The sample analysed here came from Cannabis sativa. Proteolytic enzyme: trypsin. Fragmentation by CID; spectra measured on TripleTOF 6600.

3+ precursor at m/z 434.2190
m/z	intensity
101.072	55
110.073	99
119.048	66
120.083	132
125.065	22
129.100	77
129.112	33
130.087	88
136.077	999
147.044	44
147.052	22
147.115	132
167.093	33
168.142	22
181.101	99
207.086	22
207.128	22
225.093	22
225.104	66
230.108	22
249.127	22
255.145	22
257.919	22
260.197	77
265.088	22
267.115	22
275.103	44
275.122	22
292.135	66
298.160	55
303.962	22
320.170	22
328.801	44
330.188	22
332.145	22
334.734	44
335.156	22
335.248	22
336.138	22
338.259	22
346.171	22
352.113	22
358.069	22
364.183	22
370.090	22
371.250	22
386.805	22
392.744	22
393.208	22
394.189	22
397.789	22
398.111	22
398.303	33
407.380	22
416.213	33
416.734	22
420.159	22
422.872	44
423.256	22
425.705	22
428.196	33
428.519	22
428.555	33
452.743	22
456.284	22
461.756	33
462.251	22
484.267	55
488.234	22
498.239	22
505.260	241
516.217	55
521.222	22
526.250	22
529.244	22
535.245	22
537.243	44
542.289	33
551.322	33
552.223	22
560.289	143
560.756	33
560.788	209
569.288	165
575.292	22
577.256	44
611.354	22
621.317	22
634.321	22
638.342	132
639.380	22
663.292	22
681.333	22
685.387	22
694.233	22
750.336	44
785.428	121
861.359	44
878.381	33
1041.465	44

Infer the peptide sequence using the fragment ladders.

The 3+ precursor at m/z 434.2190 corresponds to a neutral mass of 1299.635 Da.

The y-ion series, read from the C-terminus, with a start of 19.018 (water plus a proton):
y1 147.115: +128.097 = K
y2 260.197: +113.082 = L/I
y3 423.256: +163.059 = Y
y4 551.322: +128.066 = Q
y5 638.342: +87.020 = S
y6 785.428: +147.086 = F
Spacing between the final y ion and MH+: 515.21 = a gap (residues unknown)

The b ions, taken from the N-terminus, build up from a proton (1.007):
b2 292.135: +291.128 = perhaps Q + Y (order unknown)
b4 516.217: +224.082 = perhaps H + S (order unknown)
b5 663.292: +147.075 = F
b7 878.381: +215.089 = perhaps N + T, or Q + S (order unknown)
Subtracting water and the last b ion from MH+: 404.25 = a gap (residues unknown)

These singly charged ions give only part of the sequence: (291.128 Da)(224.082 Da)FSQYLK. Mass does not tell L from I, so L stands for either.

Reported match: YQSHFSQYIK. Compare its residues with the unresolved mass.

YQ accounts for the 291.128 gap (calc. 291.122).
SH accounts for the 224.082 gap (calc. 224.091).
Its calculated mass is 1299.625 Da, and the precursor gives 1299.635.

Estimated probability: 0.99
Interpreted peaks: 136.077 (immonium Y), 505.260 (y8^2+), 569.288 (y9^2+), 560.289 (y9-18^2+), 120.083 (immonium F), 147.115 (y1), 638.342 (y5), 785.428 (y6), 110.073 (immonium H), 130.087 (y1-17), 260.197 (y2), 292.135 (b2), 101.072 (immonium Q), 516.217 (b4), 275.103 (b2-17), 861.359 (b7-17), 551.322 (y4), 878.381 (b7), 332.145 (b5^2+), 393.208 (y6^2+), 423.256 (y3), 452.743 (y7-18^2+), 521.222 (b8^2+), 621.317 (y5-17), 663.292 (b5)